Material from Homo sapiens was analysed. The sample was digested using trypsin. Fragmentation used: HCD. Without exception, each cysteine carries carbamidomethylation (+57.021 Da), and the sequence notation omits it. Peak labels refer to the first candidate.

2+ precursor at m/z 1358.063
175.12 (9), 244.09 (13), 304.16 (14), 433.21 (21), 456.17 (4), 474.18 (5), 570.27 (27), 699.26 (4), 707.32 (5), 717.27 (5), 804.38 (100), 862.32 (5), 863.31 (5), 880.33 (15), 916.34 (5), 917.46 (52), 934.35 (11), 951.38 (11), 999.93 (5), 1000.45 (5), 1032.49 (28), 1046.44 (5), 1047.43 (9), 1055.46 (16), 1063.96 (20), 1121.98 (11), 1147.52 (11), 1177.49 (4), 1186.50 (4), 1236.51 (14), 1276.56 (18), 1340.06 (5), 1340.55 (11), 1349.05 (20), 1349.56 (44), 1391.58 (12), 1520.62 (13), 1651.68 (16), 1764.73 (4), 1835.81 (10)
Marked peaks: [(175.12, "y1 +R"), (304.16, "y2 +E"), (433.21, "y3 +E"), (570.27, "y4 +H"), (707.32, "y5 +H"), (804.38, "y6 +P"), (917.46, "y7 +L"), (1032.49, "y8 +D"), (1147.52, "y9 +D"), (1276.56, "y10 +E"), (1391.58, "y11 +D"), (1520.62, "y12 +E"), (1651.68, "y13 +M"), (1835.81, "y15 +AL"), (999.93, "y16^2 +Y"), (1063.96, "y17^2 +Q"), (1236.51, "y20^2 +TED"), (244.09, "b2 +NE"), (474.18, "b4 +TE"), (717.27, "b6 +DQ"), (880.33, "b7 +Y"), (951.38, "b8 +A"), (1055.46, "y17-17^2"), (456.17, "b4-18"), (699.26, "b6-18"), (862.32, "b7-18"), (863.31, "b7-17"), (934.35, "b8-17"), (1046.44, "b9-18"), (1047.43, "b9-17"), (1177.49, "b10-18"), (1349.05, "precursor-18^2"), (1349.56, "precursor-17^2")]
Sequence: NETEDQYALMEDEDDLPHHEER - high
Modifications: none
Formula: C111H163N31O47S
Calculated monoisotopic mass: 2714.1038 Da
Taxon: Homo sapiens
Precursor neutral mass: 2714.111 Da
Order taken from the database: N1-E2, T3-E4